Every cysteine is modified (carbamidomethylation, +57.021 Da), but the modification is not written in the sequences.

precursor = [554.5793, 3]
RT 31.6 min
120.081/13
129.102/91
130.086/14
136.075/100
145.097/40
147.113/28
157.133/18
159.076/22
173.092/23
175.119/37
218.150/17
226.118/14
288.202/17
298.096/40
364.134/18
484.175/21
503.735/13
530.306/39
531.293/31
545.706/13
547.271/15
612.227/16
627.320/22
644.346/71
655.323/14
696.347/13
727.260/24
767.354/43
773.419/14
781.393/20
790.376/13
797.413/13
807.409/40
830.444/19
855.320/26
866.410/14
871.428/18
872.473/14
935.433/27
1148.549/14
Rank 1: CHWQDQYNNQIR
P(correct): 99%
Alternatives: none
Mods: only the fixed ones
Calculated mass: 1660.7165 Da
Mass error: -0.2 ppm
Intensity explained: 46%
Bond coverage: 9 of 11
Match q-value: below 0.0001
Taxon: Nasonia vitripennis
Observed mass: 1660.716 Da
Residues whose order the peaks leave open: C1-H2, N9-Q10
Assigned peaks:
175.12,y1
288.20,y2
530.31,y4
644.35,y5
807.41,y6
298.10,b2
484.18,b3
612.23,b4
727.26,b5
364.13,b5++
855.32,b6
627.32,y5-NH3
790.38,y6-NH3
136.08,immonium Y
Probable co-eluting peptide: TGLDKGPQVGYEAEAK (3+), giving y1 147.11, b2 159.08, y2 218.15, y5 547.27, y7 767.35, b8 797.41, y11 1148.55

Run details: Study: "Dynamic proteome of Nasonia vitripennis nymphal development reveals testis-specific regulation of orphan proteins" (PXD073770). The specimen is from Nasonia vitripennis. Protein digestion was performed with trypsin. The instrument used was Q Exactive HF.